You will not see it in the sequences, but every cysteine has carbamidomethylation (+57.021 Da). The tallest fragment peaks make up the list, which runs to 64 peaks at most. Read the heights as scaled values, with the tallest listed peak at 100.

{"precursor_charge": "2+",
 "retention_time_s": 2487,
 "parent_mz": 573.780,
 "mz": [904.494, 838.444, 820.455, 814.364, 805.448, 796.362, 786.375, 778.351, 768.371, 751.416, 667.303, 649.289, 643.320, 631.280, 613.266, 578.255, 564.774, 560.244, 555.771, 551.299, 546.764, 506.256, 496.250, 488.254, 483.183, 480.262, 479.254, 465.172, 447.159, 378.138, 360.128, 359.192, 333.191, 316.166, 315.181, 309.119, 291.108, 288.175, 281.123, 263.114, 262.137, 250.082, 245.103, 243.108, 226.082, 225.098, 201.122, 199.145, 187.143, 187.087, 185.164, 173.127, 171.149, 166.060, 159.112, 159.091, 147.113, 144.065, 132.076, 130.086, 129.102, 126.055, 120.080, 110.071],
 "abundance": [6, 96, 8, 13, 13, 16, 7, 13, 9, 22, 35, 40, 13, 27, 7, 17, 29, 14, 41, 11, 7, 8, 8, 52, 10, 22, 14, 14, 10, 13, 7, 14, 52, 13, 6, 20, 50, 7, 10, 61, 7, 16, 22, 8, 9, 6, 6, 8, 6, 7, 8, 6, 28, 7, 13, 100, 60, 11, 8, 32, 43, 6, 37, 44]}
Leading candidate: [Acetyl]-EHSSLAFWK, 99%
Modified residues: acetylation on the N-terminus | Calculated monoisotopic mass: 1145.5506 Da | From protein: Beta-2-glycoprotein 1 (APOH, P02749) | Location: 328-336 | Residues whose order the peaks leave open: none
Ion assignments: 159.091 [imm. W], 838.444 [y7], 147.113 [y1], 333.191 [y2], 488.254 [y8²⁺], 291.108 [b2-H2O], 110.071 [imm. H], 129.102 [y1-H2O], 649.289 [b6-H2O], 120.080 [imm. F], 667.303 [b6], 130.086 [y1-NH3], 564.774 [p-H2O²⁺], 751.416 [y6], 480.262 [y3], 309.119 [b2], 578.255 [b5-H2O], 796.362 [b7-H2O], 359.192 [internal-SSLA], 479.254 [y8-H2O²⁺], 465.172 [b4-H2O], 378.138 [b3-H2O], 316.166 [y2-NH3], 144.065 [a1], 551.299 [y4], 281.123 [a2], 483.183 [b4], 315.181 [y2-H2O], 201.122 [internal-SL], 225.098 [internal-HS], 173.127 [internal-SL-CO]

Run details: Sample: Homo sapiens. Enzyme used for proteolysis: trypsin. Peptide fragmentation: HCD.